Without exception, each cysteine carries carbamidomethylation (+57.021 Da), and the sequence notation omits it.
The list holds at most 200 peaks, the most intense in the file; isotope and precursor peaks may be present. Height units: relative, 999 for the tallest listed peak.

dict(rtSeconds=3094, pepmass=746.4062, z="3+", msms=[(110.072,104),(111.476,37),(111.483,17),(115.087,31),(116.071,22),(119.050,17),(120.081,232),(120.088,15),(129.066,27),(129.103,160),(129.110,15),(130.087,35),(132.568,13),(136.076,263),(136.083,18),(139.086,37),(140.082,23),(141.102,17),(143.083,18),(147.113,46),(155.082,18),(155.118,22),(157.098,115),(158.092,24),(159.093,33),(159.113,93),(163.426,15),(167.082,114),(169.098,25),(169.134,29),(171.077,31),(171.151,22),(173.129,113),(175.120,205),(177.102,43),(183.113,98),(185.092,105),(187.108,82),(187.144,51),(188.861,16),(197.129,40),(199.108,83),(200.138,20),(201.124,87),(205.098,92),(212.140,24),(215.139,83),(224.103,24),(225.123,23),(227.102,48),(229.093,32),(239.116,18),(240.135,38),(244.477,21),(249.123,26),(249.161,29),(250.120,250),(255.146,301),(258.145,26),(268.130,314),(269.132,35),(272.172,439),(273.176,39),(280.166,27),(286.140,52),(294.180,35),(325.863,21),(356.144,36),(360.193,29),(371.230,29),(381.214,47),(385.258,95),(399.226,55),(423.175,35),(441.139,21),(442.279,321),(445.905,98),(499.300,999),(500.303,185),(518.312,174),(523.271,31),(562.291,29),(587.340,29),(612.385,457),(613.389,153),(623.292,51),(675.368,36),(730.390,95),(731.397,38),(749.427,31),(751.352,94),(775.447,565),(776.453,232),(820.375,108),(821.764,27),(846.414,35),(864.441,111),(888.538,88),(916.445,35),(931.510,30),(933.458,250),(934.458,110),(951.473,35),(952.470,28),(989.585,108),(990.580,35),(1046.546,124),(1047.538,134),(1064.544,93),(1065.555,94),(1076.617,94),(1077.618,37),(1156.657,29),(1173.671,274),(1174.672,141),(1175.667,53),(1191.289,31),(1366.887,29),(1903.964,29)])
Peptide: NNGHTVQLSLPSTLYLGGLPR
How sure: confident
Modified residues: none | Molecular formula: C99H161N29O30 | Calculated monoisotopic mass: 2236.1964 Da | Precursor error: +0.2 ppm | Explained intensity: 73% | Bond coverage: 17 of 20 | Protein: Carbonic anhydrase 14 (CA14, Q9ULX7) | Protein's organism: Homo sapiens | Neutral mass: 2236.197 Da
Peak labels: Imm-H (110.07); Imm-Y (136.08); internal-PS-CO (157.10); y1-NH3 (158.09); internal-PS-H2O (167.08); internal-TV-CO (173.13); y1 (175.12); internal-TV-H2O (183.11); internal-PS (185.09); internal-TL-CO (187.14); internal-TL-H2O (197.13); internal-TV (201.12); internal-TL (215.14); b2 (229.09); internal-HT (239.12); y2-NH3 (255.15); internal-PST-H2O (268.13); internal-PST-H2O isotope (269.13); y2 (272.17); y2 isotope (273.18); internal-PST (286.14); y3 (385.26); internal-LPST (399.23); b4 (423.18); y4 (442.28); y5 (499.30); y5 isotope (500.30); internal-PSTLY (562.29); y11 2+ (587.34); y6 (612.39); y6 isotope (613.39); b6 (623.29); b7 (751.35); y7 (775.45); y7 isotope (776.45); b8-H2O (846.41); b8 (864.44); y8 (888.54); b9-H2O (933.46); b9-H2O isotope (934.46); b9 (951.47); b9 isotope (952.47); y9 (989.59); y9 isotope (990.58); b10-H2O (1046.55); b10-NH3 (1047.54); b10 (1064.54); b10 isotope (1065.56); y10 (1076.62); y10 isotope (1077.62); y11-NH3 (1156.66); y11 (1173.67); y11 isotope (1174.67); y11 2nd isotope (1175.67)

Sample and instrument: The sample is from Homo sapiens. Which fragmentation method? HCD.